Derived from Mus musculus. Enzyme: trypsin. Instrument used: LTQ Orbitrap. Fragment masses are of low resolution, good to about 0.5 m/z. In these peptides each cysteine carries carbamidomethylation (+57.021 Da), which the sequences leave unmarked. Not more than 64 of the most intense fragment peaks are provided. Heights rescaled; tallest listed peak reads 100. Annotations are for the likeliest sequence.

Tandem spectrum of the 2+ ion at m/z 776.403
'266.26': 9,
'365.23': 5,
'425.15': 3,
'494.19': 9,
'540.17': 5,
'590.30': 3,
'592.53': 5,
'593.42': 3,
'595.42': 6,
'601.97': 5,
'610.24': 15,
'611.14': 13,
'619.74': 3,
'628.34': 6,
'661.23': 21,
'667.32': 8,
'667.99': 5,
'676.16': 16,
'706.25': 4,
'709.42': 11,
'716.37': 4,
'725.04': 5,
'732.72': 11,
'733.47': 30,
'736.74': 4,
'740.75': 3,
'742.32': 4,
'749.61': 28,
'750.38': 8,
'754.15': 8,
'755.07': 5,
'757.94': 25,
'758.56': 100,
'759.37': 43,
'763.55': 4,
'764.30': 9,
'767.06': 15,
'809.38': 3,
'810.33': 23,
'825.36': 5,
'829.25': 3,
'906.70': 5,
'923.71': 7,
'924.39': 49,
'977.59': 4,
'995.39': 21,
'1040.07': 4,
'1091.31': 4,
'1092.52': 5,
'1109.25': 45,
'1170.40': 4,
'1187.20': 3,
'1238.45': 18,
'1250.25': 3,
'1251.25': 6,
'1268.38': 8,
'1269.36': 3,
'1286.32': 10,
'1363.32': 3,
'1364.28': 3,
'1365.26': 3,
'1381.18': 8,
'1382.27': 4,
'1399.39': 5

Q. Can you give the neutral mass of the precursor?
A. It comes to 1550.791 Da, via (m/z − 1.00728) × 2.

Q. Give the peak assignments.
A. {"266.26": "y2 +LK(+6)", "365.23": "y3 +V", "494.19": "y4 +E", "595.42": "y5 +T", "709.42": "y6 +N", "810.33": "y7 +T", "924.39": "y8 +N", "995.39": "y9 +A", "1109.25": "y10 +N", "1238.45": "y11 +E", "619.74": "y11²⁺", "676.16": "y12²⁺ +L", "628.34": "b6", "742.32": "b7 +N", "1187.20": "b11", "1286.32": "b12 +V", "1399.39": "b13 +L", "1092.52": "y10-NH3", "667.32": "y12-H2O²⁺", "425.15": "b4-H2O", "540.17": "b5-NH3", "610.24": "b6-H2O", "825.36": "b8-H2O", "1170.40": "b11-NH3", "1268.38": "b12-H2O", "767.06": "parent-H2O²⁺"}

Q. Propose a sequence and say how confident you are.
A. EALENANTNTEVLK(+6)
ID confidence: 99%

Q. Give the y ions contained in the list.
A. y2, y3, y4, y5, y6, y7, y8, y9, y10, y11 and y12.

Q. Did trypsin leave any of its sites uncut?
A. No missed cleavages.

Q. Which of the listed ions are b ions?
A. b6, b7, b11, b12 and b13.